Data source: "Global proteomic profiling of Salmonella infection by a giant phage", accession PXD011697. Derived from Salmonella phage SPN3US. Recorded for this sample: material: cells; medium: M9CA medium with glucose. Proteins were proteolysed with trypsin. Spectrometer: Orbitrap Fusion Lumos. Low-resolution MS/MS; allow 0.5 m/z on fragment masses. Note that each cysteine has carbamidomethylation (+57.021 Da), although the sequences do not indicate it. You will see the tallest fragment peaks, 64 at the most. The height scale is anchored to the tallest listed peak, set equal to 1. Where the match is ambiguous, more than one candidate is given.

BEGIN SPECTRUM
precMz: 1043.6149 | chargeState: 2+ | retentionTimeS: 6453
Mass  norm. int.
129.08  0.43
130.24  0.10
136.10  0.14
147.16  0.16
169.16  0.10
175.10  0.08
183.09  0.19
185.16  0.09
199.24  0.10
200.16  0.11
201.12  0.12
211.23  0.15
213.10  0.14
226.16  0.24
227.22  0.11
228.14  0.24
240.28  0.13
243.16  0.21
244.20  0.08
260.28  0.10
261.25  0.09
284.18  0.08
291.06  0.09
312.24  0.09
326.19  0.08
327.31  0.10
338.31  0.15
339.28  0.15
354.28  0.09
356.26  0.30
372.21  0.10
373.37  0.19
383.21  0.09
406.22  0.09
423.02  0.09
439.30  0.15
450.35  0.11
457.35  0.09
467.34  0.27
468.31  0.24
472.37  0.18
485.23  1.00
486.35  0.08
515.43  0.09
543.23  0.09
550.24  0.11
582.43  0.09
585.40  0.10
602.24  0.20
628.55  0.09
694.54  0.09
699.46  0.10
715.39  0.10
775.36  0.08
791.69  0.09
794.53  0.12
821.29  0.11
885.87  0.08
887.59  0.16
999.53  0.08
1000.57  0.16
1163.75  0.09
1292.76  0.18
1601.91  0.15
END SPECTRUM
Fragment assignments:
147.16	y1+ +K
260.28	y2+ +L
373.37	y3+ +L
472.37	y4+ +V
585.40	y5+ +I
699.46	y6+ +N
887.59	y8+ +TS
1000.57	y9+ +L
1163.75	y10+ +Y
1292.76	y11+ +E
1601.91	y14+ +PIV
228.14	b2+ +LN
356.26	b3+ +K
485.23	b4+ +E
794.53	b7+ +PIV
694.54	b12++
129.08	y1-H2O+
243.16	y2-NH3+
284.18	y5-H2O++
211.23	b2-NH3+
338.31	b3-H2O+
339.28	b3-NH3+
467.34	b4-H2O+
200.16	a2+
457.35	a4+
582.43	b5+ or y10++
136.10	immonium Y
486.35	b4+ isotope
Best match: LNKEPIVEYLTSNIVLLK
Est. probability: 99%
Elemental formula: C97H164N22O28
Calculated mass: 2085.2085 Da
Precursor error: +3.2 ppm
Precursor neutral mass: 2085.215 Da